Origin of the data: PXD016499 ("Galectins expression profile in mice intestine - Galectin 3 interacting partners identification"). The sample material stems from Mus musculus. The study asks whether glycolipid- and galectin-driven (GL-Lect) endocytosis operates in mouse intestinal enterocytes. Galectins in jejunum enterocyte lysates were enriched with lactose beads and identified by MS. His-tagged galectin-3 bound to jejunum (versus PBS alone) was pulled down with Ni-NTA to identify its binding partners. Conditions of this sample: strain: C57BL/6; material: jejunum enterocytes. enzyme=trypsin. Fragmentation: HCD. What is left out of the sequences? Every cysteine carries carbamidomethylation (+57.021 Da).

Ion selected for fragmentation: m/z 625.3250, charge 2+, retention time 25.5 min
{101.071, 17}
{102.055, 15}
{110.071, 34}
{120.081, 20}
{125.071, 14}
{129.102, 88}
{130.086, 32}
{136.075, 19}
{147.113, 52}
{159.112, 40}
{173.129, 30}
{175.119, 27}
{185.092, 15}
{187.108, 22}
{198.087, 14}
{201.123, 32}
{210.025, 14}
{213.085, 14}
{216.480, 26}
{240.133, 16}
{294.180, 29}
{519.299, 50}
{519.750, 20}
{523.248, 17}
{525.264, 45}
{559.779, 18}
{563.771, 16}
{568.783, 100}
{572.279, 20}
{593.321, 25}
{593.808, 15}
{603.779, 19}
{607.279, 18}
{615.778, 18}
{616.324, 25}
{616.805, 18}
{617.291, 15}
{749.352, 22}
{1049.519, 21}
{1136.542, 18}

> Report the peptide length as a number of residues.
Peptide length = 11 residues.

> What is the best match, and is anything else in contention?
ISGSEKEPQFK (confidence 0.99)

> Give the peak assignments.
568.783 [y10^2] | 129.102 [y1-H2O] | 147.113 [y1] | 519.299 [y4] | 525.264 [y9^2] | 130.086 [y1-NH3] | 201.123 [b2] | 173.129 [a2] | 294.180 [y2] | 616.324 [prec-H2O^2] | 1049.519 [y9] | 120.081 [imm F] | 559.779 [y10-H2O^2] | 1136.542 [y10] | 616.805 [prec-NH3^2] | 101.071 [imm Q] | 240.133 [b3-H2O] | 102.055 [imm E]

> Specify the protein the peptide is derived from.
Vacuolar fusion protein CCZ1 homolog (Ccz1, Q8C1Y8), residues 365 to 375.

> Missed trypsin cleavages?
1, located after K6.